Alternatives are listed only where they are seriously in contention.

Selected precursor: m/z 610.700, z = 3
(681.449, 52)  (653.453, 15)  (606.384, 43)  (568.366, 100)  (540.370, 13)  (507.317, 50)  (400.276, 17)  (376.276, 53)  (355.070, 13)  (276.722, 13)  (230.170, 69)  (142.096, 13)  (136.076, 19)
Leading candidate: [TMT6plex]-LGPALATGNTVVMK[TMT6plex] - 0.90
Mods: a TMT 6/10/11-plex tag on the N-terminus and a TMT 6/10/11-plex tag on K14
Calculated mass: 1829.0850 Da
Cleavages seen: 6 of 13
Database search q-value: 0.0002
Neutral mass: 1829.078 Da
Order not shown by the fragments: L1-G2, P3-A4, A6-V11
Assignments: tag ion 230.170 | y1 376.276 | b2 400.276 | y2 507.317 | a4 540.370 | b4 568.366 | y3 606.384 | a5 653.453 | b5 681.449

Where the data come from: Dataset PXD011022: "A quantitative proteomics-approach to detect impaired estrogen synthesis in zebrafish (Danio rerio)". Organism of origin: Danio rerio. The sample: material: testis; time: 21 days exposure. Digest: trypsin. Note that the instrument was Q Exactive.